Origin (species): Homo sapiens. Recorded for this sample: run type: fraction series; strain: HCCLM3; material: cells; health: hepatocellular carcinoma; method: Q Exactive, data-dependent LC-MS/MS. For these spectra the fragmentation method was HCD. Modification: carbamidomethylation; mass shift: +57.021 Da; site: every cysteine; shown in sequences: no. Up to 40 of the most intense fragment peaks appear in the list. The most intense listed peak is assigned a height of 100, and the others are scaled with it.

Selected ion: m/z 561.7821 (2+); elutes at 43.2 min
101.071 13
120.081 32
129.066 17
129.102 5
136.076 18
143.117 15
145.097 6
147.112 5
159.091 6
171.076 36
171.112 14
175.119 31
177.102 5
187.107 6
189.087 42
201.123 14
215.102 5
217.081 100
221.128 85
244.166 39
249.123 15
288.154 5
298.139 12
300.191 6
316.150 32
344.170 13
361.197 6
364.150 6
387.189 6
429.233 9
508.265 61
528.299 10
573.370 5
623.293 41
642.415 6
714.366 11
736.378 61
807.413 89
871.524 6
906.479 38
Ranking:
1. TDVALDFWR - 99%
Mods: none
Molecular formula: C52H75N13O15
Bonds covered: 7 of 8
From protein: Torsin-1A (TOR1A, O14656)
Taxon: Homo sapiens
Measured neutral mass: 1121.550 Da
Ion assignments: 217.081 b2, 807.413 y6, 508.265 y3, 736.378 y5, 189.087 a2, 623.293 y4, 906.479 y7, 120.081 F immonium, 316.150 b3, 175.119 y1, 143.117 int VA-CO, 171.112 int VA, 344.170 y2-NH3, 298.139 b3-H2O, 387.189 b4, 361.197 y2, 187.107 int DV-CO, 159.091 W immonium, 288.154 a3, 215.102 int DV